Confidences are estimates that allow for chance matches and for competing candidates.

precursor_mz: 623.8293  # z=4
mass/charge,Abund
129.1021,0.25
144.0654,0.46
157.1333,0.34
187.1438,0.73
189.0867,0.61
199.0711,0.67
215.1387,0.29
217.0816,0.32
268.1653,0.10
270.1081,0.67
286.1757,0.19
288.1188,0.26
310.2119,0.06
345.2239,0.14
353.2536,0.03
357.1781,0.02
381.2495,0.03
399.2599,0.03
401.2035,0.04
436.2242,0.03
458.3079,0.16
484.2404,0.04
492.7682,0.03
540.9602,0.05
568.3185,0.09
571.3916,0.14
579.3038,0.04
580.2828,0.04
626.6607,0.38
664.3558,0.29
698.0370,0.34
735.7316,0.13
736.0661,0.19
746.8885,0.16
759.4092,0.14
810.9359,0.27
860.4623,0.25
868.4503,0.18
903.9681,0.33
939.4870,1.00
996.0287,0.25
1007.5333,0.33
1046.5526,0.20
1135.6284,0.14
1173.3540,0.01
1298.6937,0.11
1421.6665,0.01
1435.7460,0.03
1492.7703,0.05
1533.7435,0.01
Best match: DTALTIAADKGHYKFC[Carbamidomethyl]ELLIGR
ID confidence: almost certain, 99%
PTMs: carbamidomethylation on C16
Error: -0.5 ppm
Bond coverage: 17 of 21
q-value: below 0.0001
Source protein: Ankyrin repeat domain-containing protein 17 (ANKRD17, O75179)
Position in protein: 1321-1342
Protein's organism: Homo sapiens
Neutral mass: 2491.288 Da
Order not fixed by the main ion series: D1-T2, C16-E17, I20-R22
Fragment ions: internal-LT-CO (187.1438) | a2 (189.0867) | b2-H2O (199.0711) | internal-LT (215.1387) | b2 (217.0816) | internal-TAL-H2O (268.1653) | b3-H2O (270.1081) | internal-TAL (286.1757) | b3 (288.1188) | y3 (345.2239) | internal-ALTI (399.2599) | b4 (401.2035) | y4 (458.3079) | b5-H2O (484.2404) | y13^3 (540.9602) | y9^2 (568.3185) | y5 (571.3916) | y14^3 (579.3038) | y16^3 (626.6607) | y17^3 (664.3558) | y18^3 (698.0370) | y19^3 (735.7316) | y19^3 isotope (736.0661) | y12^2 (746.8885) | y20^3 (759.4092) | y13^2 (810.9359) | y7 (860.4623) | y14^2 (868.4503) | y15^2 (903.9681) | y16^2 (939.4870) | y17^2 (996.0287) | y8 (1007.5333) | y18^2 (1046.5526) | y9 (1135.6284) | y10 (1298.6937) | y11 (1435.7460) | y12 (1492.7703)

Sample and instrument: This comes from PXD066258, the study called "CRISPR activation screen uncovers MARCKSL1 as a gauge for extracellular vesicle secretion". Origin (species): Homo sapiens. The peptides result from digestion with trypsin. MS/MS fragmentation: HCD.